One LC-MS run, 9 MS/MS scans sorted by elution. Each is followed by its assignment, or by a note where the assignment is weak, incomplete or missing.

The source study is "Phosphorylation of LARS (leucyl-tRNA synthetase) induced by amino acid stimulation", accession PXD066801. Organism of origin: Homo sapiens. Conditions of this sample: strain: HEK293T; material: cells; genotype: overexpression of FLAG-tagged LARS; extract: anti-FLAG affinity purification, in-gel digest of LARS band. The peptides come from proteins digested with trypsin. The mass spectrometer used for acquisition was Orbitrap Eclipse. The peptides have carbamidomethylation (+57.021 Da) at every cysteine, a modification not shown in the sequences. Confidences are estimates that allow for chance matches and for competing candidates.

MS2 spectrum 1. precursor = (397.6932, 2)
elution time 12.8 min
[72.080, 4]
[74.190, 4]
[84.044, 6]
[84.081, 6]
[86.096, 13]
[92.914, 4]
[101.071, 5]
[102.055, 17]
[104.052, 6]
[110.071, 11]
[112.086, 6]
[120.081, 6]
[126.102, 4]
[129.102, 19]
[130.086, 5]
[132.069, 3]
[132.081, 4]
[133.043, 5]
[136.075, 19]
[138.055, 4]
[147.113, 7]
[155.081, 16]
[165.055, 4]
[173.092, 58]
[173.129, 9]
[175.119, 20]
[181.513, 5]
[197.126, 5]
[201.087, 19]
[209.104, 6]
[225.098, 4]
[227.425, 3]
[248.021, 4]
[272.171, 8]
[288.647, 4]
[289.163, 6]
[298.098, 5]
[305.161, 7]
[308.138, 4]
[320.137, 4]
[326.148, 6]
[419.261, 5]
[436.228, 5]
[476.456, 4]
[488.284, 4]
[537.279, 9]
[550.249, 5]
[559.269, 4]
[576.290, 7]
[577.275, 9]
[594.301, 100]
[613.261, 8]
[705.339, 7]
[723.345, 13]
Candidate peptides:
1. AEGTNFR	99%
Explained intensity: 55%
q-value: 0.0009
Protein match: Programmed cell death 6-interacting protein (PDCD6IP, Q8WUM4)
Annotated peaks: y1+ at 175.12, y3+ at 436.23, y4+ at 537.28, y5+ at 594.30, y6+ at 723.35, b2+ at 201.09, y2-NH3+ at 305.16, y5-H2O+ at 576.29, y5-NH3+ at 577.28, y5-H2O++ at 288.65, y6-H2O+ at 705.34, a2+ at 173.09, imm E-H2O at 84.04, imm E at 102.06, imm R-NH3 at 112.09, imm F at 120.08

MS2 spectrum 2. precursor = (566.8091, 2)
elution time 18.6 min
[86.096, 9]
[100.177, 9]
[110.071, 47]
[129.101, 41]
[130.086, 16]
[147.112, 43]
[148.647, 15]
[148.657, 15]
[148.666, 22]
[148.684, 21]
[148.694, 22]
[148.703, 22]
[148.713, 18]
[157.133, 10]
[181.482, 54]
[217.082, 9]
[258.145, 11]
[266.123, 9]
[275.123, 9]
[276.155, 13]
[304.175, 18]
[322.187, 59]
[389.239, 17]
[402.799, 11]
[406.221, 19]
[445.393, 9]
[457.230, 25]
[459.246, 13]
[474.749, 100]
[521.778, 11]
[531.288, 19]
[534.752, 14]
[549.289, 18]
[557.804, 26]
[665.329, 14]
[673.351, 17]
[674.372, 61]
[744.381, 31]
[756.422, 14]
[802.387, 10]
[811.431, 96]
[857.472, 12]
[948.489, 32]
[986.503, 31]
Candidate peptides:
1. ALHHGIDLEK	99%
Explained intensity: 67%
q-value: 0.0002
Protein match: Aspartate--tRNA ligase, cytoplasmic (DARS1, P14868)
Annotated peaks: y1+ at 147.11, y2+ at 276.16, y3+ at 389.24, y6+ at 674.37, y7+ at 811.43, y7++ at 406.22, y8+ at 948.49, y8++ at 474.75, y9++ at 531.29, b3+ at 322.19, b4+ at 459.25, b7+ at 744.38, b8+ at 857.47, b9+ at 986.50, y1-H2O+ at 129.10, y1-NH3+ at 130.09, y2-H2O+ at 258.15, b3-H2O+ at 304.18, a2+ at 157.13, prec-H2O++ at 557.80, int. HH at 275.12, imm L/I at 86.10, imm H at 110.07

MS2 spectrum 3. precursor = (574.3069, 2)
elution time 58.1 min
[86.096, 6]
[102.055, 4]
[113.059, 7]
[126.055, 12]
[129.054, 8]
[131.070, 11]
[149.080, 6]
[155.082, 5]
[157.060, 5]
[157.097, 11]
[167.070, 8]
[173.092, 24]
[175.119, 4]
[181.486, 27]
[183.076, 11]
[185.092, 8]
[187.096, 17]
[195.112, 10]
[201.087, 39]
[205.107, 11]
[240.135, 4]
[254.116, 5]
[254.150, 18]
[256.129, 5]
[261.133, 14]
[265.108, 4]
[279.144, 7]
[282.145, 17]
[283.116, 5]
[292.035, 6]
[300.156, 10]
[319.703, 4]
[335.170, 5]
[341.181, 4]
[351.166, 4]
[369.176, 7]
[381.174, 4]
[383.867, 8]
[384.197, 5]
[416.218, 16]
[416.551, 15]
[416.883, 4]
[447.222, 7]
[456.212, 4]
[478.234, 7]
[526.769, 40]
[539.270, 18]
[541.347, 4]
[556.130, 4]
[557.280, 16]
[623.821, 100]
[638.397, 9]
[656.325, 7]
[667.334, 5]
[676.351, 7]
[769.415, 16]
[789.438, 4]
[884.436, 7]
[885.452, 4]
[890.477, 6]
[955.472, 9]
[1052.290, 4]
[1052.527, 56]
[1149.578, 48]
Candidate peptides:
1. KEVNAKSSER	60%
2. TAQRQRSGSR with an M+1 precursor	5%
3. something else	35%
More than one peptide fits the precursor and some of the fragments.
Annotated peaks (top candidate): y1+ at 175.12, y4+ at 478.23, y8+ at 890.48, b2-H2O+ at 240.14, b9-H2O+ at 955.47, imm E at 102.06

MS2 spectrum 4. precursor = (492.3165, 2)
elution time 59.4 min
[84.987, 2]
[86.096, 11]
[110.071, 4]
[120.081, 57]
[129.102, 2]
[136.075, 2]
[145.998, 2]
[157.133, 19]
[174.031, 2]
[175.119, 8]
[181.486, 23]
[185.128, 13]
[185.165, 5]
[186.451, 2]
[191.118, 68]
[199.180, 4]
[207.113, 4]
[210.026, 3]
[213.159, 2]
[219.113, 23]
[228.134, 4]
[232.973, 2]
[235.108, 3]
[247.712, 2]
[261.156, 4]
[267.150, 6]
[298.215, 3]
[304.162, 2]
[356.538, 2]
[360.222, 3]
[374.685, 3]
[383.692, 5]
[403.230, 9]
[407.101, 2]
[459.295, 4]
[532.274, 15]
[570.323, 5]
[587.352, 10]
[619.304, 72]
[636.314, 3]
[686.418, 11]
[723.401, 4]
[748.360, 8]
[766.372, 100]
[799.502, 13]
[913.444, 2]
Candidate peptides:
1. ALLVQVVNK	99%
Explained intensity: 18%
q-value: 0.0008
Protein match: CCAAT/enhancer-binding protein zeta (CEBPZ, Q03701)
Annotated peaks: y2+ at 261.16, y3+ at 360.22, y4+ at 459.30, y5+ at 587.35, y6+ at 686.42, y7+ at 799.50, b2+ at 185.13, b3+ at 298.22, y1-H2O+ at 129.10, y5-NH3+ at 570.32, a2+ at 157.13, imm L/I at 86.10
Likely also present: AFFSEVER (2+, m/z 492.74): y1+ at 175.12, b2+ at 219.11, y2+ at 304.16, y3+ at 403.23, y4+ at 532.27, y5+ at 619.30, y6+ at 766.37, y7+ at 913.44

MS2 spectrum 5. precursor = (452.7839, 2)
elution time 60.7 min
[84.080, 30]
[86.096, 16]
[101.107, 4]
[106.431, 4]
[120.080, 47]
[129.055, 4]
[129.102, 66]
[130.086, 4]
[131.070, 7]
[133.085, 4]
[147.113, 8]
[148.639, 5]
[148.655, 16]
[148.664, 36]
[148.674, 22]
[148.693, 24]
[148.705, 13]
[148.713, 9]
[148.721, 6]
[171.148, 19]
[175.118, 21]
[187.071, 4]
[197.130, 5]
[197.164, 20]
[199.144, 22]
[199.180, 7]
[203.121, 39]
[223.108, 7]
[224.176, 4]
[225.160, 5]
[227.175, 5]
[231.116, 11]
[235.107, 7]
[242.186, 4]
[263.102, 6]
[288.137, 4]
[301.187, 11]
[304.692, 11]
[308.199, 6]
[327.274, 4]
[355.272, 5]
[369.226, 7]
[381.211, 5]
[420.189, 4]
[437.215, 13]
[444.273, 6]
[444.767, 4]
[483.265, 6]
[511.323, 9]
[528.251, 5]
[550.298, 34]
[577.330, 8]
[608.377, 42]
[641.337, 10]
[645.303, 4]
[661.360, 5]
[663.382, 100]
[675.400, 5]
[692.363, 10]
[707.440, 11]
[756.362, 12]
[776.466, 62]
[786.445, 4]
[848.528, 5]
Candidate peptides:
1. KLLLFDR	99%
Explained intensity: 39%
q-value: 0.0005
Protein match: 17S U2 SnRNP complex component HTATSF1 (HTATSF1, O43719)
Annotated peaks: y1+ at 175.12, y3+ at 437.22, y4+ at 550.30, y5+ at 663.38, y6+ at 776.47, b2+ at 242.19, b3+ at 355.27, y3-NH3+ at 420.19, b2-H2O+ at 224.18, b2-NH3+ at 225.16, a1+ at 101.11, a3+ at 327.27, prec-NH3++ at 444.27, imm K-NH3 at 84.08, imm L/I at 86.10, imm F at 120.08

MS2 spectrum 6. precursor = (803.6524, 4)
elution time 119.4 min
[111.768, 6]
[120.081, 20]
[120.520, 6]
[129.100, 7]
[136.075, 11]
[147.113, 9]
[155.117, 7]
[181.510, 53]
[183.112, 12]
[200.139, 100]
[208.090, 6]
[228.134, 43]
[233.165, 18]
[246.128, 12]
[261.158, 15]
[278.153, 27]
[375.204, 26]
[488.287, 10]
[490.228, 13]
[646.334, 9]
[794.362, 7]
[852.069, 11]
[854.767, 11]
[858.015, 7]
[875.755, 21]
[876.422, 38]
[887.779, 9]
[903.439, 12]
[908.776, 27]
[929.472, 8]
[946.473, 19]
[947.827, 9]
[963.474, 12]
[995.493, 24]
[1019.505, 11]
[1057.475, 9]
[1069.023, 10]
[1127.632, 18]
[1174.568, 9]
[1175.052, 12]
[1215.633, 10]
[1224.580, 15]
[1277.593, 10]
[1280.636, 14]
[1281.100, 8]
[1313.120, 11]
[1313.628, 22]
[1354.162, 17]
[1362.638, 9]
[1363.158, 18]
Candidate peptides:
1. NIFLVAATLRPETM[+15.9949]FGQTNCWVRPDMK	90%
Explained intensity: 56%
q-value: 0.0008
Protein match: Leucine--tRNA ligase, cytoplasmic (LARS1, Q9P2J5)
Annotated peaks: y1+ at 147.11, y2+ at 278.15, y4+ at 490.23, y5+ at 646.33, y21++ at 1277.59, y21+++ at 852.07, y22++ at 1313.12, y22+++ at 875.76, y23++ at 1362.64, y23+++ at 908.78, y24+++ at 946.47, y25+++ at 995.49, b2+ at 228.13, b3+ at 375.20, b4+ at 488.29, y1-H2O+ at 129.10, y23-NH3++ at 1354.16, a2+ at 200.14, int. IF-CO at 233.17, int. IF at 261.16, imm F at 120.08, y22++ M+1 at 1313.63

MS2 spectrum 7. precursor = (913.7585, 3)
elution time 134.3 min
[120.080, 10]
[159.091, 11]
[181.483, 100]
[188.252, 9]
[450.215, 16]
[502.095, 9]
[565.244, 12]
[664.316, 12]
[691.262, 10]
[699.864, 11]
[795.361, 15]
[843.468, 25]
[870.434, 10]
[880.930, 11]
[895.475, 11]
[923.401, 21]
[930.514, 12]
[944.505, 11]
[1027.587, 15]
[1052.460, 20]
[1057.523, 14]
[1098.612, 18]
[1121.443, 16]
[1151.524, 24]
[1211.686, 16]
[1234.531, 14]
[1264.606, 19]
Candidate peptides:
1. FHMSMTEEQLQLLVEQMVDGSMR	90%
Explained intensity: 38%
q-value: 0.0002
Protein match: Phosphatidylinositol 4-kinase beta (PI4KB, Q9UBF8)
Annotated peaks: y4+ at 450.22, y5+ at 565.24, y6+ at 664.32, y7+ at 795.36, y8+ at 923.40, y9+ at 1052.46, y10+ at 1151.52, y11+ at 1264.61, b9+ at 1121.44, b10+ at 1234.53, imm F at 120.08

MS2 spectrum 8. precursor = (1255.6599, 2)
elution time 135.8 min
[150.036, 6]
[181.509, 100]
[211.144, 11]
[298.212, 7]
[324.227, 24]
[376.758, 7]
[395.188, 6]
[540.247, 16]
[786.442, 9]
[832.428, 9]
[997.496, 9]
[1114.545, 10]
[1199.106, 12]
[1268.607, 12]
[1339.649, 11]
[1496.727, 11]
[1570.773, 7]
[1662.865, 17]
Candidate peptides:
1. IPILYGEVEKLEESAVTVMFDK	90%
Explained intensity: 28%
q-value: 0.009
Protein match: Methionine adenosyltransferase 2 subunit beta (MAT2B, Q9NZL9)
Annotated peaks: y4+ at 540.25, y9+ at 997.50, y21++ at 1199.11, b2+ at 211.14, b3+ at 324.23, b7+ at 786.44
Likely also present: LAIIEYM[+15.9949]PLLAGQLGVEFFDEK (2+, m/z 1256.66): b3+ at 298.21, y11+ at 1268.61, y12+ at 1339.65, y15+ at 1662.87

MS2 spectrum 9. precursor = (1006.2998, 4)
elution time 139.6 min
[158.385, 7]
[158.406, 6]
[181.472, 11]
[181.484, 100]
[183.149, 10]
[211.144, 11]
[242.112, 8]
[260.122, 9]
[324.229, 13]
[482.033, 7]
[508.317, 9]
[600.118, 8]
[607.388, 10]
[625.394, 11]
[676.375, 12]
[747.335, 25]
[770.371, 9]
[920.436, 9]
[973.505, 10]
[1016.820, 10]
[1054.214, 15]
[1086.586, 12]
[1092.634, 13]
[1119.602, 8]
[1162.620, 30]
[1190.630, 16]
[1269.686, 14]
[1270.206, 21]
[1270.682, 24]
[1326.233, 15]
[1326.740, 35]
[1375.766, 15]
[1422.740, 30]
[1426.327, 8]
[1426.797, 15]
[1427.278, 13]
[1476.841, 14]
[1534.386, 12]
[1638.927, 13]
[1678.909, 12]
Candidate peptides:
1. TSAMENIPIITTVITLPHVIVENIPLHVNADLPSFGR	90%
Explained intensity: 39%
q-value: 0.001
Protein match: Trafficking protein particle complex subunit 11 (TRAPPC11, Q7Z392)
Annotated peaks: y6+ at 676.38, y13+ at 1422.74, y21++ at 1162.62, y23++ at 1269.69, y24++ at 1326.23, y25++ at 1375.77, y27++ at 1476.84, y30+++ at 1092.63, b3+ at 260.12, b7+ at 747.34, b3-H2O+ at 242.11, int. IPI at 324.23, int. PIITTV at 625.39, y24++ M+1 at 1326.74